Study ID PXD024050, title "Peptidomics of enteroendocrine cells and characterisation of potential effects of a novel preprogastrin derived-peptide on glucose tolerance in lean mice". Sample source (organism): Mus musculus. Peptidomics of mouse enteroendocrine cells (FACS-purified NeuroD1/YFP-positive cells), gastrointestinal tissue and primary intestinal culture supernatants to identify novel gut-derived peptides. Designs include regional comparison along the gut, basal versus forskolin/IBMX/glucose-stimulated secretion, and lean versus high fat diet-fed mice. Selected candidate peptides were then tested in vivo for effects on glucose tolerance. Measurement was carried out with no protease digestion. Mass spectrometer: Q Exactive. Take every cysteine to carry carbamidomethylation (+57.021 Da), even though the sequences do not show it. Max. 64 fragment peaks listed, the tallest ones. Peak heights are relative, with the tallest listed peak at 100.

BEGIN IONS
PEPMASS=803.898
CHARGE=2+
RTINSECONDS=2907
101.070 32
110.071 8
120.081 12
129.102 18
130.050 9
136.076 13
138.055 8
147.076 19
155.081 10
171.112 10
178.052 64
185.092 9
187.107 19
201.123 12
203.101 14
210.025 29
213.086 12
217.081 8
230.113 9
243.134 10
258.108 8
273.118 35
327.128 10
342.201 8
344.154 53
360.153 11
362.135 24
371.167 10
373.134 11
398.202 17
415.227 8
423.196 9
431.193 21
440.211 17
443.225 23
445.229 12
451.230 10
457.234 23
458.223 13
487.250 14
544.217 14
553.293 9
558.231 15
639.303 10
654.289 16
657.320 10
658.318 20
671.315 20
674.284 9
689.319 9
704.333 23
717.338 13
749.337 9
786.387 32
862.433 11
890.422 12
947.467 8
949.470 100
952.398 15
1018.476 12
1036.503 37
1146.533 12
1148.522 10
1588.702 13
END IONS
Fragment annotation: 147.08 (y1 +Q) | 949.47 (y9) | 1036.50 (y10 +S) | 273.12 (b3 +SGQ) | 344.15 (b4 +A) | 443.23 (b5 +V) | 658.32 (b7 +QS) | 130.05 (y1-NH3) | 327.13 (b4-NH3) | 415.23 (a5) | 423.20 (internal GHID) | 101.07 (Imm-Q) | 110.07 (Imm-H)
Sequences that fit: {"SGQAVQSPPSGHIDVQ": "90%"}
PTMs: none
Molecular formula: C67H107N21O25
Calculated mass: 1605.7747 Da
Intensity explained: 33%
Backbone bonds with an ion: 6 of 15
Source protein: E3 ubiquitin-protein ligase NEDD4 (Nedd4, P46935)
Organism: Mus musculus
Precursor neutral mass: 1605.781 Da